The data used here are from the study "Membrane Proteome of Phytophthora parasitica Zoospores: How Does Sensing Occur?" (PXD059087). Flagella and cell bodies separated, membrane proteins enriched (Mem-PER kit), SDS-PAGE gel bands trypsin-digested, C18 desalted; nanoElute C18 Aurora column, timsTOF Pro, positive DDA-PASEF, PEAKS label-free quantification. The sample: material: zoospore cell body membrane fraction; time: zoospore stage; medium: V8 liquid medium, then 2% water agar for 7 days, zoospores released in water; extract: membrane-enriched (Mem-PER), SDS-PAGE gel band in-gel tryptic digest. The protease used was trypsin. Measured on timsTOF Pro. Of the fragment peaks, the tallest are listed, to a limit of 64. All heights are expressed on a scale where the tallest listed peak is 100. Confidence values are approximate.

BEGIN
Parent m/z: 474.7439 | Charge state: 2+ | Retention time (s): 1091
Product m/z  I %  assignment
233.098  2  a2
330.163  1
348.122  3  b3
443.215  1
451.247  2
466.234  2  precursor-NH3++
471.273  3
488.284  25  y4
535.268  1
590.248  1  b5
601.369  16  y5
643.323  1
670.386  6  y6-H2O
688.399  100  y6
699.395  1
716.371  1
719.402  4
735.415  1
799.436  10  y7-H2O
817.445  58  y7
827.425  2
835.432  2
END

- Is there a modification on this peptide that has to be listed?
  The answer is no.

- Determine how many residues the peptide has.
  Residue count: 8.

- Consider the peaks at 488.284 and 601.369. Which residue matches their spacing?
  The separation is 113.085, consistent with leucine or isoleucine (L/I) at residue mass 113.084.

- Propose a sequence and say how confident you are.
  MESIELAR, probability 99%

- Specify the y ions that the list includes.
  y4, y5, y6 and y7.

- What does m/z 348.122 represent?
  m/z 348.122 is assigned as b3, that is, the first 3 residues (MES), charge 1+.